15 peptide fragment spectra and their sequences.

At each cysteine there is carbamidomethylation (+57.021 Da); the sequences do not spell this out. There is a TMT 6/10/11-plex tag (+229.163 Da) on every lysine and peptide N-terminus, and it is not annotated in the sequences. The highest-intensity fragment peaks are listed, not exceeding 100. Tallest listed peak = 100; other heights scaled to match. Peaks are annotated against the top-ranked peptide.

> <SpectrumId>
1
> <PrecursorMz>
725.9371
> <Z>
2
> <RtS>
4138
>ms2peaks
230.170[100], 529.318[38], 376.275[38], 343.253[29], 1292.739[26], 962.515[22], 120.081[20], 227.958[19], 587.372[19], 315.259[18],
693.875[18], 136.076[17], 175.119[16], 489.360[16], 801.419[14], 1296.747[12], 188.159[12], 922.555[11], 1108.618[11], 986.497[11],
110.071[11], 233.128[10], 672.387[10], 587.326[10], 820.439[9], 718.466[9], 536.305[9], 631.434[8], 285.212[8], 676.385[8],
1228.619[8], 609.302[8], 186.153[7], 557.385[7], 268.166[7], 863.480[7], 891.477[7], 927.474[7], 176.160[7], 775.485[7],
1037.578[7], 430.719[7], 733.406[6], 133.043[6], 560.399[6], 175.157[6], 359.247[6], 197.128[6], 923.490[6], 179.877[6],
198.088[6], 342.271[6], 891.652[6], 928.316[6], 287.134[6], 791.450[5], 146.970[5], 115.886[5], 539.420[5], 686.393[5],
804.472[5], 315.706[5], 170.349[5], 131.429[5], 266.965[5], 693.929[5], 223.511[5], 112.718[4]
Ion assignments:
y1 +K	376.275
y2 +I	489.360
y3 +A	560.399
y4 +A	631.434
y5 +S	718.466
y6 +G	775.485
y7 +F	922.555
y8 +D	1037.578
y9 +A	1108.618
b1 +L	343.253
b3 +AD	529.318
b4 +F	676.385
b5 +G	733.406
b6 +S	820.439
b7 +A	891.477
b8 +A	962.515
y1-NH3	359.247
a1	315.259
a7	863.480
int(GSAA)	287.134
imm. F	120.081
whole tag	230.170
Peptide matches: {"LADFGSAAIK": "near certain, 99%"}
Precursor error: -0.0 ppm | Intensity explained: 49% | Neutral mass: 1449.860 Da

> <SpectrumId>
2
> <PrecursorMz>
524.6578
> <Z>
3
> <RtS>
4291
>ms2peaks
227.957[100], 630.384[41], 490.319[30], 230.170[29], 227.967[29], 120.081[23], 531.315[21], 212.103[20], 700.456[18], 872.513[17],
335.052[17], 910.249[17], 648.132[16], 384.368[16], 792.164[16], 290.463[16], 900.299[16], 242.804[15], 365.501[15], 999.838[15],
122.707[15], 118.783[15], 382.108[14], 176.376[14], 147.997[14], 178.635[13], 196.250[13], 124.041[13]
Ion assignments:
y2 +NK	490.319
y4 +PI	700.456
b3 +MIG	531.315
b4 +V	630.384
b6 +IE	872.513
whole tag	230.170
Peptide matches: {"MIGVIEPINK": "very likely, 90%"}
Precursor error: -0.4 ppm | Intensity explained: 26% | Taxon: Drosophila melanogaster | Neutral mass: 1570.952 Da

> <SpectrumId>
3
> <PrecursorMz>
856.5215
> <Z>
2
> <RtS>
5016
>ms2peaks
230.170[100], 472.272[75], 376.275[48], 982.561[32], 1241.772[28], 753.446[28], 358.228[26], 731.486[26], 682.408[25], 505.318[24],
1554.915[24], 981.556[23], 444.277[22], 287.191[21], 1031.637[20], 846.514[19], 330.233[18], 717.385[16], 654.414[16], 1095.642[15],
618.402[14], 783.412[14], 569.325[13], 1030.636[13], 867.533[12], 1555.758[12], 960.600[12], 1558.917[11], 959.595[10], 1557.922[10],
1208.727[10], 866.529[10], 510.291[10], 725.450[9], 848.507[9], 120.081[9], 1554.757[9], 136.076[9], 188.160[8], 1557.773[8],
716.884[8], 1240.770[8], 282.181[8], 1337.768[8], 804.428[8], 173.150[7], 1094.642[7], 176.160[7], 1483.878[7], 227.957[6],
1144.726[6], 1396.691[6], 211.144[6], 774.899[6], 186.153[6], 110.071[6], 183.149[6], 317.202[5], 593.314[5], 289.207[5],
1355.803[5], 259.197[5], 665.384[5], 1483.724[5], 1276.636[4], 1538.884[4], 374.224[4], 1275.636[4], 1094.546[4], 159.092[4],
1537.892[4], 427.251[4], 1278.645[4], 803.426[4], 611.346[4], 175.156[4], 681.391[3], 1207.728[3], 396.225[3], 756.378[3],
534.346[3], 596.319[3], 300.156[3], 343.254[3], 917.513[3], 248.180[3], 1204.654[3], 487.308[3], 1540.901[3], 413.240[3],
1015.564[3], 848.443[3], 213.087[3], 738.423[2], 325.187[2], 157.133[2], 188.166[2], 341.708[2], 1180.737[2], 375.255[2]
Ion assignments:
y1 +K	376.275
y2 +E	505.318
y3 +L	618.402
y4 +L	731.486
y5 +D	846.514
y6 +I	959.595
y7 +A	1030.636
y9 +PL	1240.770
b1 +G	287.191
b2 +A	358.228
b3 +N	472.272
b4 +P	569.325
b5 +L	682.408
b6 +A	753.446
b7 +I	866.529
b8 +D	981.556
b9 +L	1094.642
b10 +L	1207.728
y2-H2O	487.308
b5-NH3	665.384
a1	259.197
a2	330.233
a3	444.277
a5	654.414
a6	725.450
int(PL-CO)	183.149
int(PL)	211.144
int(PLA)	282.181
int(AID)	300.156
int(NPL)	325.187
int(ANPL)	396.225
int(LAID)	413.240
int(PLAID)	510.291
whole tag	230.170
y6 13C	960.600
Peptide matches: {"GANPLAIDLLEK": "near certain, 99%"}
Precursor error: -0.1 ppm | Intensity explained: 58% | Taxon: Drosophila melanogaster | Neutral mass: 1711.028 Da

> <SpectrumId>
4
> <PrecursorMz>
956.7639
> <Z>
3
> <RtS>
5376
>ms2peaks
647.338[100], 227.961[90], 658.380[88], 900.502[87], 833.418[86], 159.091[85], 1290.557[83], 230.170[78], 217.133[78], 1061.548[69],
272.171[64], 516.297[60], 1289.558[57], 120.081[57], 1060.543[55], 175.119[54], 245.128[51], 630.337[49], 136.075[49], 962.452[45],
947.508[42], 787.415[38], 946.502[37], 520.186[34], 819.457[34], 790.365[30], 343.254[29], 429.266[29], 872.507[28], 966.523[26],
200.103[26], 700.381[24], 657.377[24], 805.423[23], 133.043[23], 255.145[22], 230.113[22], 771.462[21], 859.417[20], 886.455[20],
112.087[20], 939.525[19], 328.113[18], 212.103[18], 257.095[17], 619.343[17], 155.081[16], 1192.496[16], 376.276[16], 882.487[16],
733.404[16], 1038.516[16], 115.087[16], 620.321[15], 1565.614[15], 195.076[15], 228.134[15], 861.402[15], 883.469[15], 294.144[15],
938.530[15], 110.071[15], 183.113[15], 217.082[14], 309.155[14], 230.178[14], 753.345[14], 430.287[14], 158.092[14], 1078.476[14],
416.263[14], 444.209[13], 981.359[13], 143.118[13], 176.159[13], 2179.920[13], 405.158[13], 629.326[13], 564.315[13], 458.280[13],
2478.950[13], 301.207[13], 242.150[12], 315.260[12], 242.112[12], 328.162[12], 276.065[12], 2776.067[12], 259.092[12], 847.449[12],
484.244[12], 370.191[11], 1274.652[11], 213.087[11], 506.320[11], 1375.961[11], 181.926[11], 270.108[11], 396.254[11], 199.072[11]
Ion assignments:
y1 +R	175.119
y2 +P	272.171
y5 +PFN	630.337
y6 +C	790.365
y7 +A	861.402
y8 +T	962.452
y10 +DD	1192.496
y11 +P	1289.558
b1 +A	301.207
b2 +Q	429.266
b3 +S	516.297
b4 +M	647.338
b5 +W	833.418
b6 +L	946.502
b7 +N	1060.543
y1-NH3	158.092
y2-NH3	255.145
b4-H2O	629.326
a4	619.343
a5	805.423
int(DPD)	328.113
int(SMW)	405.158
int(PFCD)	520.186
imm. R-NH3	112.087
imm. F	120.081
imm. C(cam)	133.043
imm. W	159.091
whole tag	230.170
b6 13C	947.508
b7 13C	1061.548
y11 13C	1290.557
Peptide matches: {"AQSMWLNPFCDPDDTACPFNPR": "near certain, 99%"}
Precursor error: +1.1 ppm | Intensity explained: 48% | Neutral mass: 2867.270 Da

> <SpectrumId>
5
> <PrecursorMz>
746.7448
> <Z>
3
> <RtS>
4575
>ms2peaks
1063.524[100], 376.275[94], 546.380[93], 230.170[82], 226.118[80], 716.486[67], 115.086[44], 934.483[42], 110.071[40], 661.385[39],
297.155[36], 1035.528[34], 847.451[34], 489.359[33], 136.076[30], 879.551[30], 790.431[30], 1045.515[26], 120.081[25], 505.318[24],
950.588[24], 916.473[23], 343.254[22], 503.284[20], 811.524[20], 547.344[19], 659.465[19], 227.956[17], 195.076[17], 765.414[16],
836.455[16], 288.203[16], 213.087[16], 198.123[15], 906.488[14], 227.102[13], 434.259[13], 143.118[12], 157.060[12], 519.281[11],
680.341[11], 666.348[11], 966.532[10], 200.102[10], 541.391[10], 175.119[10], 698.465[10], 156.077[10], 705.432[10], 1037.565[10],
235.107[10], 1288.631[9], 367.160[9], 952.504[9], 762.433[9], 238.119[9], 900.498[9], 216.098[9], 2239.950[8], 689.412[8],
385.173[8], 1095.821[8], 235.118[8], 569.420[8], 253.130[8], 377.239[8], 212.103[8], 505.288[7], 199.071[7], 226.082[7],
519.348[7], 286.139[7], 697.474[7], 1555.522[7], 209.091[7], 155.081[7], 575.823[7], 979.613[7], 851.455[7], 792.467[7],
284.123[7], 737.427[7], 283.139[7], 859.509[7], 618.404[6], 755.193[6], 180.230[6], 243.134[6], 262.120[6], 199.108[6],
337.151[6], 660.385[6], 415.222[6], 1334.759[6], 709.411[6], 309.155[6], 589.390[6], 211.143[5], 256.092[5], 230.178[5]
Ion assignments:
y1 +K	376.275
y2 +L	489.359
y3 +G	546.380
y4 +I	659.465
y5 +G	716.486
y6 +Y	879.551
y7 +A	950.588
b1 +F	377.239
b2 +G	434.259
b3 +L	547.344
b4 +N	661.385
b5 +E	790.431
b6 +G	847.451
b7 +S	934.483
b8 +E	1063.524
b10 +PQ	1288.631
b7-H2O	916.473
b8-H2O	1045.515
a3	519.348
a5	762.433
a7	906.488
a8	1035.528
int(PQ-CO)	198.123
int(EP-CO)	199.108
int(QA)	200.102
int(EP-H2O)	209.091
int(PQ)	226.118
int(EP)	227.102
int(AY)	235.107
int(PQA)	297.155
imm. F	120.081
imm. Y	136.076
whole tag	230.170
Peptide matches: {"FGLNEGSEPQAYGIGLK": "near certain, 99%"}
Precursor error: +1.2 ppm | Intensity explained: 61% | Taxon: Drosophila melanogaster | Neutral mass: 2237.213 Da

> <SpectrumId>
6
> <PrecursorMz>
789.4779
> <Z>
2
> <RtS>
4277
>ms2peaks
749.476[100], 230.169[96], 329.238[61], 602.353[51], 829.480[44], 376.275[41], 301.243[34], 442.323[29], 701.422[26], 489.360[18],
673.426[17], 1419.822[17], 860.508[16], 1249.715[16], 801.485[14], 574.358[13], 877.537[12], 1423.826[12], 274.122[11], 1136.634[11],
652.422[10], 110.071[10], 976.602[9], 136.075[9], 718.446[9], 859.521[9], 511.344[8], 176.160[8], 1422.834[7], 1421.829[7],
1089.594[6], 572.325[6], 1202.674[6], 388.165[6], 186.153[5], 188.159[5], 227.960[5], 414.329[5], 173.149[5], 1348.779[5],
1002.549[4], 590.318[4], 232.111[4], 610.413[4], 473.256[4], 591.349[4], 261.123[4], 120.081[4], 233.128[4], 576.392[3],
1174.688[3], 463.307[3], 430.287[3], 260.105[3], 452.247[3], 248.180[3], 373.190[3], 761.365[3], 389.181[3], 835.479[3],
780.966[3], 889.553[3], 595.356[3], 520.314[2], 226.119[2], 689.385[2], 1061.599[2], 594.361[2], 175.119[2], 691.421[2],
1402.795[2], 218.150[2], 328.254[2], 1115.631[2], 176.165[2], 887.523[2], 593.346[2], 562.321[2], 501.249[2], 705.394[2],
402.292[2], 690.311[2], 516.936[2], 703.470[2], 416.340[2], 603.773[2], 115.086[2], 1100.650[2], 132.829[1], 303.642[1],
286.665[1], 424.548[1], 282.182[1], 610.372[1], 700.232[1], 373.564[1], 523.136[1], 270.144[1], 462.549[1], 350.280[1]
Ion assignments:
y1 +K	376.275
y2 +L	489.360
y3 +Y	652.422
y4 +P	749.476
y5 +Q	877.537
y6 +V	976.602
y7 +C	1136.634
y8 +I	1249.715
b1 +V	329.238
b2 +I	442.323
b3 +C	602.353
b4 +V	701.422
b5 +Q	829.480
b7 +PY	1089.594
b8 +L	1202.674
y5-NH3	860.508
a1	301.243
a2	414.329
a3	574.358
a4	673.426
a5	801.485
a7	1061.599
a8	1174.688
precursor-NH3 2+	780.966
int(QP)	226.119
int(CV-CO)	232.111
int(PY-CO)	233.128
int(CV)	260.105
int(PY)	261.123
int(IC)	274.122
int(ICV)	373.190
int(CVQ)	388.165
int(QPY)	389.181
int(ICVQ)	501.249
imm. Y	136.075
whole tag	230.169
Peptide matches: {"VICVQPYLK": "near certain, 99%"}
Precursor error: -0.3 ppm | Intensity explained: 75% | Taxon: Drosophila melanogaster | Neutral mass: 1576.941 Da

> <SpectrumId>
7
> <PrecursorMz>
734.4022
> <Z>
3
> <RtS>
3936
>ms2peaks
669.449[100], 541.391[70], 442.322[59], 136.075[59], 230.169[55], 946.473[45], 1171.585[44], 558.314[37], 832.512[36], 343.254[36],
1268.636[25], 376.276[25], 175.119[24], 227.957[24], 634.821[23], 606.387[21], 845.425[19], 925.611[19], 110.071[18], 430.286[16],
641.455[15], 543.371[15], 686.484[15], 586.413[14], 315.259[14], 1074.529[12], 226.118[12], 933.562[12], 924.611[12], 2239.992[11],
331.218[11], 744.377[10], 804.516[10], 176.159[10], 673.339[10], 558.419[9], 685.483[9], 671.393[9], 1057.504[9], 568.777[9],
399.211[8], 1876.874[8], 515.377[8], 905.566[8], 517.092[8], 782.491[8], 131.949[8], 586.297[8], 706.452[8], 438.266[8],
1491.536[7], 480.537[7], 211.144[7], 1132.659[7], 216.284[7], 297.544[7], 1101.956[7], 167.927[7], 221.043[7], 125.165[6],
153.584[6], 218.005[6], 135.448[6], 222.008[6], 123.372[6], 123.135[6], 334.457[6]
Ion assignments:
y1 +R	175.119
y4 +FVH	558.314
y5 +D	673.339
y6 +A	744.377
y7 +T	845.425
y8 +T	946.473
y9 +Q	1074.529
y10 +P	1171.585
y10 2+	586.297
y11 +P	1268.636
y11 2+	634.821
b1 +L	343.254
b2 +V	442.322
b3 +V	541.391
b4 +Q	669.449
b5 +Y	832.512
b6 +T	933.562
y9-NH3	1057.504
a1	315.259
a4	641.455
a5	804.516
a6	905.566
int(PQ)	226.118
imm. H	110.071
imm. Y	136.075
whole tag	230.169
Peptide matches: {"LVVQYTPPQTTADFVHR": "near certain, 99%"}
Precursor error: +0.2 ppm | Intensity explained: 66% | Neutral mass: 2200.185 Da

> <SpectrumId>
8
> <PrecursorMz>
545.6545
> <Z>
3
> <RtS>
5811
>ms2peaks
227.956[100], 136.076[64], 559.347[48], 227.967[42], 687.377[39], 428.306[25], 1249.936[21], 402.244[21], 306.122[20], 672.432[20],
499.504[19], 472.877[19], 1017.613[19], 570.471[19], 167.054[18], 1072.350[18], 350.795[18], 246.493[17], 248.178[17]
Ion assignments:
y3 +NIR	402.244
y6 +GLD	687.377
b2 +VV	428.306
b3 +M	559.347
b4 +L	672.432
imm. Y	136.076
Peptide matches: {"VVMLYLGLDNIR": "very likely, 90%"}
Precursor error: -0.7 ppm | Intensity explained: 38% | Taxon: Drosophila melanogaster | Neutral mass: 1633.942 Da

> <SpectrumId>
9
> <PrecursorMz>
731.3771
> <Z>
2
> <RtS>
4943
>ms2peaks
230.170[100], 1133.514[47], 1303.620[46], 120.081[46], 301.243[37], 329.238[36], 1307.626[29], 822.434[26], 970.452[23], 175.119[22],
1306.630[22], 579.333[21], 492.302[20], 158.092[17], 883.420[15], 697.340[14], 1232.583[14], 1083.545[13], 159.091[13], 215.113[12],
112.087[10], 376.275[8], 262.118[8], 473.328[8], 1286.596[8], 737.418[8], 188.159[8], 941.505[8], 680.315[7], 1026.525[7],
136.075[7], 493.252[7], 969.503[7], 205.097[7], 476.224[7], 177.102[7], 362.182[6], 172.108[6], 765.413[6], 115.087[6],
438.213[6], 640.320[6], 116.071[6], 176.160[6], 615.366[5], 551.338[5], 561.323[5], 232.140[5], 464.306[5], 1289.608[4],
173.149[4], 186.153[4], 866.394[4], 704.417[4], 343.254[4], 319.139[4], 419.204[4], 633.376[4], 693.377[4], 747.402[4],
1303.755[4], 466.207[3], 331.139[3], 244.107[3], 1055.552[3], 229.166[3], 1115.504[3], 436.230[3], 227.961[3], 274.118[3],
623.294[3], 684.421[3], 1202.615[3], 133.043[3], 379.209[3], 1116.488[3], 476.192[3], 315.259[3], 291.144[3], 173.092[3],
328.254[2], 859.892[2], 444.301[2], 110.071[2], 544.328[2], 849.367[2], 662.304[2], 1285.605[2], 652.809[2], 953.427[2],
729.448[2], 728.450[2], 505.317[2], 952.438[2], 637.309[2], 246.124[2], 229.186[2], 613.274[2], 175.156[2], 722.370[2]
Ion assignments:
y1 +R	175.119
y2 +G	232.140
y3 +F	379.209
y4 +G	436.230
y5 +G	493.252
y6 +F	640.320
y7 +G	697.340
y8 +W	883.420
y9 +S	970.452
y10 +Y	1133.514
b1 +V	329.238
b2 +Y	492.302
b3 +S	579.333
b4 +W	765.413
b5 +G	822.434
b6 +F	969.503
b7 +G	1026.525
b8 +G	1083.545
y1-NH3	158.092
y2-NH3	215.113
y3-NH3	362.182
y4-NH3	419.204
y5-NH3	476.224
y6-NH3	623.294
y7-NH3	680.315
y8-NH3	866.394
y9-H2O	952.438
y9-NH3	953.427
y10-H2O	1115.504
y10-NH3	1116.488
b3-H2O	561.323
b4-H2O	747.402
a1	301.243
a2	464.306
a3	551.338
a4	737.418
a6	941.505
a8	1055.552
precursor-H2O 2+	722.370
int(GF-CO)	177.102
int(GF)	205.097
int(WG)	244.107
int(SW-CO)	246.124
int(GFG)	262.118
int(SW)	274.118
int(GFGG)	319.139
int(SWG)	331.139
imm. R-NH3	112.087
imm. F	120.081
imm. Y	136.075
imm. W	159.091
whole tag	230.170
Peptide matches: {"VYSWGFGGFGR": "near certain, 99%"}
Precursor error: -0.5 ppm | Intensity explained: 70% | Taxon: Drosophila melanogaster | Neutral mass: 1460.740 Da

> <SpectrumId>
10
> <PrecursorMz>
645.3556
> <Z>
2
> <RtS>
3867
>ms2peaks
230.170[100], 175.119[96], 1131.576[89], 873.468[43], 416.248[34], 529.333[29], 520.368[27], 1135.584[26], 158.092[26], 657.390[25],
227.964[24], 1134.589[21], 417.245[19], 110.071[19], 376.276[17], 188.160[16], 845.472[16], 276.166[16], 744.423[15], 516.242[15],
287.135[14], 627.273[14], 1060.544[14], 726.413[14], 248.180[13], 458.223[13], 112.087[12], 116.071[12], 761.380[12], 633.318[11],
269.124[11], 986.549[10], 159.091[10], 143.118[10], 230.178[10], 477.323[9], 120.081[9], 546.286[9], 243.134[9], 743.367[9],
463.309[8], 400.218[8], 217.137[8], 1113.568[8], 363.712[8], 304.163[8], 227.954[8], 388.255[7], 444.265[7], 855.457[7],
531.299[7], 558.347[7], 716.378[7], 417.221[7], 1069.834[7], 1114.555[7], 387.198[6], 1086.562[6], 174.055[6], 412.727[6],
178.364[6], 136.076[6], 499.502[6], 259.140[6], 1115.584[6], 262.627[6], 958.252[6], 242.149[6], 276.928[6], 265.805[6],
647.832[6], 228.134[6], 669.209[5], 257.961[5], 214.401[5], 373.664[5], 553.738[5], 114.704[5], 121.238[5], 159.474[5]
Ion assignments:
y1 +R	175.119
y2 +E	304.163
y3 +I	417.245
y4 +E	546.286
y5 +S	633.318
y6 +Q	761.380
b1 +W	416.248
b2 +L	529.333
b3 +Q	657.390
b4 +S	744.423
b5 +E	873.468
b6 +I	986.549
b7 +E	1115.584
y1-NH3	158.092
y2-NH3	287.135
y3-NH3	400.218
y6-H2O	743.367
b4-H2O	726.413
b5-H2O	855.457
a1	388.255
a5	845.472
int(LQSE)	458.223
imm. R-NH3	112.087
imm. W	159.091
whole tag	230.170
Peptide matches: {"WLQSEIER": "near certain, 99%"}
Precursor error: -0.9 ppm | Intensity explained: 48% | Taxon: Drosophila melanogaster | Neutral mass: 1288.697 Da

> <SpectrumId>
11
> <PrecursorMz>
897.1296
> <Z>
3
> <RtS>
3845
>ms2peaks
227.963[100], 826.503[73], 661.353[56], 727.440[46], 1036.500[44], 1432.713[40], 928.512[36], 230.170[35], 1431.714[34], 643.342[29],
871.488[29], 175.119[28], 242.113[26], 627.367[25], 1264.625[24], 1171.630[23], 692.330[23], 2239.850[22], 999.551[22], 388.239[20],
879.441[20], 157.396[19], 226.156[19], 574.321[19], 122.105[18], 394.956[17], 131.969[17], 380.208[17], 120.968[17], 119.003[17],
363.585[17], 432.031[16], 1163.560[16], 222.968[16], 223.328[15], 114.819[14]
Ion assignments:
y1 +R	175.119
y7	692.330
y11	1036.500
y16	1431.714
b3 +ALC	574.321
b4 +S	661.353
b6 +PL	871.488
b7 +G	928.512
b8 +A	999.551
b10 +TA	1171.630
b4-H2O	643.342
whole tag	230.170
y16 13C	1432.713
Peptide matches: {"ALCSPLGATASPAGGLGTSVTTGGNSR": "very likely, 90%"}
Precursor error: -1.3 ppm | Intensity explained: 41% | Taxon: Drosophila melanogaster | Neutral mass: 2688.367 Da

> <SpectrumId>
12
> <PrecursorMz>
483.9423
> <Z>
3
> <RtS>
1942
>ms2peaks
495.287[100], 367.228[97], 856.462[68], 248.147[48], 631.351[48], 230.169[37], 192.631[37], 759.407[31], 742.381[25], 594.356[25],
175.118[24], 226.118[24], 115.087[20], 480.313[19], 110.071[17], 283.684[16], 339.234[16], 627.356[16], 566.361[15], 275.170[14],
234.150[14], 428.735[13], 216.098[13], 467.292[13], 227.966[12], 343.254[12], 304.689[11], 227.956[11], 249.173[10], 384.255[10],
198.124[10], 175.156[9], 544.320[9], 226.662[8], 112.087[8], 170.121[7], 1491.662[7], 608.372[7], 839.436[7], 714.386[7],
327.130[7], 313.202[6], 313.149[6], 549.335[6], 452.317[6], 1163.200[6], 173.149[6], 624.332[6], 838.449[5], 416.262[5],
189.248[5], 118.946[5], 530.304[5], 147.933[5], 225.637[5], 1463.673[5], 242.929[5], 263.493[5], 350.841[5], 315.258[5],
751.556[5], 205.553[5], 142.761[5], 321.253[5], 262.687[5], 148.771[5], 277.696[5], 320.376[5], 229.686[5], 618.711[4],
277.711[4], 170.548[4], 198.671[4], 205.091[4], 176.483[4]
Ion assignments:
y1 +R	175.118
y4 +QQV	530.304
y5 +P	627.356
y6 +S	714.386
b1 +L	343.254
b2 +H	480.313
b3 +Q	608.372
b3 2+	304.689
a1	315.258
a2	452.317
imm. H	110.071
imm. R-NH3	112.087
whole tag	230.169
Peptide matches: {"LHQQSPQQVR": "very likely, 90%"}
Precursor error: -0.0 ppm | Intensity explained: 16% | Neutral mass: 1448.805 Da

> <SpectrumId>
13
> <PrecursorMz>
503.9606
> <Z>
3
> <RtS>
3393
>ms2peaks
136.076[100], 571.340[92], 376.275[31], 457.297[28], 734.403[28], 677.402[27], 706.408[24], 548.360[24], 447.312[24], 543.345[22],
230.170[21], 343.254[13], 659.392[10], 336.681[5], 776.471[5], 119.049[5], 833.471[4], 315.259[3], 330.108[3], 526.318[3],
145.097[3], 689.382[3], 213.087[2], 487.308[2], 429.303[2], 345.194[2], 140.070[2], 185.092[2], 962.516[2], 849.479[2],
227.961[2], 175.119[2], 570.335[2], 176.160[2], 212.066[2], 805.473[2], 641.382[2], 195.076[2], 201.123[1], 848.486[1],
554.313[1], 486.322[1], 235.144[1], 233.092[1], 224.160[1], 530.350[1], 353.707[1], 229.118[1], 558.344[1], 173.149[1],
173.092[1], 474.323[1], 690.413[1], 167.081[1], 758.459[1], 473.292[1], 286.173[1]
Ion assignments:
y1 +K	376.275
y2 +A	447.312
y2 2+	224.160
y3 +T	548.360
y4 +E	677.402
y5 +V	776.471
b1 +L	343.254
b2 +N	457.297
b3 +N	571.340
b4 +Y	734.403
b5 +V	833.471
b6 +E	962.516
y3-H2O	530.350
y4-H2O	659.392
y5-H2O	758.459
b3-NH3	554.313
a1	315.259
a2	429.303
a3	543.345
a4	706.408
a5	805.473
int(TA-CO)	145.097
int(TA)	173.092
int(VE-CO)	201.123
int(VE)	229.118
imm. Y	136.076
whole tag	230.170
Peptide matches: {"LNNYVETAK": "near certain, 99%"}
Precursor error: -0.3 ppm | Intensity explained: 89% | Neutral mass: 1508.860 Da

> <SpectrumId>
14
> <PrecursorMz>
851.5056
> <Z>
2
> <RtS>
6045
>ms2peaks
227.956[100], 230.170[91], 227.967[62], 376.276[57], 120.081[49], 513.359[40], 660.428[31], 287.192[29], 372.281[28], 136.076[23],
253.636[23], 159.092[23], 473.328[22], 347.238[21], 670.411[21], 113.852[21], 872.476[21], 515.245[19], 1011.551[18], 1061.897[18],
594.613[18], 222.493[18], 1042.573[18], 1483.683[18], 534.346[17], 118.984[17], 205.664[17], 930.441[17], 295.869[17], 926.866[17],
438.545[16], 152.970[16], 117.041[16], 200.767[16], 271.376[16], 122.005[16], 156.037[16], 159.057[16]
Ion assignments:
y1 +K	376.276
y3 +FF	670.411
y5 +SD	872.476
y7 +VA	1042.573
b1 +G	287.192
b3 +LI	513.359
b4 +F	660.428
a2	372.281
imm. F	120.081
whole tag	230.170
Peptide matches: {"GLIFVASDFFK": "near certain, 98%"}
Precursor error: +3.5 ppm | Intensity explained: 38% | Taxon: Drosophila melanogaster | Neutral mass: 1700.997 Da

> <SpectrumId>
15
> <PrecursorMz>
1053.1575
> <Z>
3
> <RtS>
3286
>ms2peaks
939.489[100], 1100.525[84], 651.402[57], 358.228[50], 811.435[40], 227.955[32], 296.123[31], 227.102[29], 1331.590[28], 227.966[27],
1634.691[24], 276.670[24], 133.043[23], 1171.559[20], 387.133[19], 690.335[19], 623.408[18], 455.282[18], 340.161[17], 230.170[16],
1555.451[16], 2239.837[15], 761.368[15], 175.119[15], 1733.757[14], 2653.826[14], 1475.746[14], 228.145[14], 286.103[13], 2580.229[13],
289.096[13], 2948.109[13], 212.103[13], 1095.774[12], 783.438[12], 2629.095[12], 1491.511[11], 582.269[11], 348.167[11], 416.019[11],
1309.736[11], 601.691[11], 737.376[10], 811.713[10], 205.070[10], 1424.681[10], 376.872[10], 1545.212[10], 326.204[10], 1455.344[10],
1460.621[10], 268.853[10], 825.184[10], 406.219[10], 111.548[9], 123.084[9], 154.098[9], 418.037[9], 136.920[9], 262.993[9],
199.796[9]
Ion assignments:
y1 +R	175.119
y5	690.335
y6 +A	761.368
y9 +PNQ	1100.525
y10 +A	1171.559
y11 +C	1331.590
y12 +E	1460.621
y14 +SS	1634.691
y15 +V	1733.757
b2 +GA	358.228
b3 +P	455.282
b5 +PV	651.402
b6 +C	811.435
b7 +Q	939.489
b11	1424.681
a5	623.408
a6	783.438
int(PN)	212.103
int(PE)	227.102
int(CQ)	289.096
int(PNQ)	340.161
int(PEC)	387.133
int(PPVCQ)	582.269
imm. C(cam)	133.043
whole tag	230.170
Peptide matches: {"GAPPVCQPECVVSSECAPNQACLNQR": "near certain, 99%"}
Precursor error: +3.0 ppm | Intensity explained: 59% | Taxon: Drosophila melanogaster | Neutral mass: 3156.451 Da

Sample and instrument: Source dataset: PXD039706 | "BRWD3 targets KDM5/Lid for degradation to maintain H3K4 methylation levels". Taxonomy: Drosophila melanogaster. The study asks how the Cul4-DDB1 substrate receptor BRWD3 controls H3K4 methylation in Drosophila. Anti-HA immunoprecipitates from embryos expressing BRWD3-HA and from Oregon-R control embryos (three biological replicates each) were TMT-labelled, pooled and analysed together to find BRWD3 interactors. Recorded for this sample: material: embryos; time: 18-24 h after egg laying; extract: anti-HA immunoprecipitation; mixed conditions: BRWD3-HA IP and Oregon-R control IP, 3 replicates each. Cleavage enzyme: trypsin. The instrument was Orbitrap Fusion, and the fragmentation method was HCD.